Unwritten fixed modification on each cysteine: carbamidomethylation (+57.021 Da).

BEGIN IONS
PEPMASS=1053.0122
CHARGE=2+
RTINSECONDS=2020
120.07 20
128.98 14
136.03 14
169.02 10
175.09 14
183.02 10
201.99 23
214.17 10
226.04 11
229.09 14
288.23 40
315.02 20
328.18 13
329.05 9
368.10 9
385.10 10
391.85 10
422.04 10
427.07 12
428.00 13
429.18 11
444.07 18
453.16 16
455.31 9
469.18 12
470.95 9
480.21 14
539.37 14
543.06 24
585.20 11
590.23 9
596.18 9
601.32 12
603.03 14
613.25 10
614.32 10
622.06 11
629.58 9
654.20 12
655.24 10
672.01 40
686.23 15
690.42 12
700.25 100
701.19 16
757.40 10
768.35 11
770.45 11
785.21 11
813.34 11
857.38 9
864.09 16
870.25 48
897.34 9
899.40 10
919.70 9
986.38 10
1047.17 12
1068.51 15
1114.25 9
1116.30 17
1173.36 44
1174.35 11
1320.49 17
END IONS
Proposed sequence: SNIEVEIFGMDGIPAEDLR 99%
PTMs: none
Formula: C91H145N23O32S
Theoretical neutral mass: 2104.0147 Da
Explained intensity: 55%
Backbone bonds with an ion: 14 of 18
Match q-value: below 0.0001
Source protein: Bub3 interacting GLEBS and zinc finger domain protein, isoform F (BuGZ, M9PBC6)
Residues: 73-91
Residues the ladder does not order: S1-N2, M10-D11, A15-D17
Peak labels: [(175.09, "y1"), (288.23, "y2"), (603.03, "y5"), (700.25, "y6"), (813.34, "y7"), (870.25, "y8"), (1116.30, "y10"), (1173.36, "y11"), (1320.49, "y12"), (201.99, "b2"), (315.02, "b3"), (444.07, "b4"), (543.06, "b5"), (672.01, "b6"), (785.21, "b7"), (385.10, "y3-H2O"), (585.20, "y5-H2O"), (427.07, "b4-NH3"), (654.20, "b6-H2O"), (768.35, "b7-NH3"), (757.40, "a7"), (120.07, "Imm-F"), (701.19, "y6 13C"), (1174.35, "y11 13C")]

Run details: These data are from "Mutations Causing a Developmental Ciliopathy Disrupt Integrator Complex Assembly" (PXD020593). Species listed for the study: Drosophila melanogaster and Homo sapiens. The sample: strain: S2. The proteins underwent trypsin digestion. Data were collected on Orbitrap Fusion. The fragment scans are low resolution (about ±0.5 m/z).